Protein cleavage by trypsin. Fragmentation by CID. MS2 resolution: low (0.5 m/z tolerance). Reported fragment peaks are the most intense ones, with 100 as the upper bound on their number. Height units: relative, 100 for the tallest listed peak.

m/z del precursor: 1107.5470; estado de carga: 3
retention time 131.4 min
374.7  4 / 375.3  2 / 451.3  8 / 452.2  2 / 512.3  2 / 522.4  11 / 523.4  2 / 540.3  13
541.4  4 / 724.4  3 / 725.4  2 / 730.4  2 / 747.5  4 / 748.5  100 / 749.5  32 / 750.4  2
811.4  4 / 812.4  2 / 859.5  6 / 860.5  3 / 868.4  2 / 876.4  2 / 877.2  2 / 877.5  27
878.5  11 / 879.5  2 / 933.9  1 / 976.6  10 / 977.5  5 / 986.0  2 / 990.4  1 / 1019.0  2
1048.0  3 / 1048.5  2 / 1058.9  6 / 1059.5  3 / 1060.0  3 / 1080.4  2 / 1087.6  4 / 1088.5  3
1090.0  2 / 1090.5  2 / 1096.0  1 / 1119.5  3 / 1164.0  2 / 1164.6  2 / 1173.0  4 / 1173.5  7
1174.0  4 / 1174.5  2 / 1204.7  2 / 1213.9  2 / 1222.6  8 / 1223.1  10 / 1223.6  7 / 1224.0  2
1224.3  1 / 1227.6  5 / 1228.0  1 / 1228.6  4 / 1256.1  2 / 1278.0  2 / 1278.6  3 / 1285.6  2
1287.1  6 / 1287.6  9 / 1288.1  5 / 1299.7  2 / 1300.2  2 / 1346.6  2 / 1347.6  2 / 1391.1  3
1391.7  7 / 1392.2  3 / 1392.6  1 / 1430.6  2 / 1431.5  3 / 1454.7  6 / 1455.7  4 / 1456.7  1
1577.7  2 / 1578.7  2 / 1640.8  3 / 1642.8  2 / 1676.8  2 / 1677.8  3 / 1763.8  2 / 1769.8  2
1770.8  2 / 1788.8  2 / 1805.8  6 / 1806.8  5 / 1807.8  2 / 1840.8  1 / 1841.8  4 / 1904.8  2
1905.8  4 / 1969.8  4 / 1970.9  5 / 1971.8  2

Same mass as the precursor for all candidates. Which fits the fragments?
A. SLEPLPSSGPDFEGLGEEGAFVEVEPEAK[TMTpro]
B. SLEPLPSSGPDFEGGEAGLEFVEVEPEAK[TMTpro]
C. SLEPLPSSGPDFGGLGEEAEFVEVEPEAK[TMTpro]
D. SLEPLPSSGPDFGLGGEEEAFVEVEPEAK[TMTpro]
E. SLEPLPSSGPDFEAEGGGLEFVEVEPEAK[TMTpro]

Choose C, SLEPLPSSGPDFGGLGEEAEFVEVEPEAK[TMTpro]. b and y ions matched in the spectrum: 18 for A, 18 for B, 24 for C, 22 for D and 18 for E.

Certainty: near certain
Explained peaks: 451.3 is y1, 522.4 is y2, 748.5 is y4, 374.7 is y4^2, 877.5 is y5, 976.6 is y6, 1204.7 is y8, 540.3 is b5, 724.4 is b7, 811.4 is b8, 868.4 is b9, 1227.6 is b12, 1454.7 is b15, 1640.8 is b17, 1769.8 is b18, 1969.8 is b20, 1058.9 is b21^2, 1173.0 is b23^2, 1222.6 is b24^2, 1287.1 is b25^2, 730.4 is y4-H2O, 859.5 is y5-H2O, 1087.6 is y7-H2O, 747.5 is b16-H2O^2, 512.3 is a5, 452.2 is y1+i, 523.4 is y2+i, 541.4 is b5+i, 749.5 is y4+i, 812.4 is b8+i, 878.5 is y5+i, 977.5 is y6+i, 1088.5 is y7-H2O+i, 1455.7 is b15+i, 1770.8 is b18+i, 1970.9 is b20+i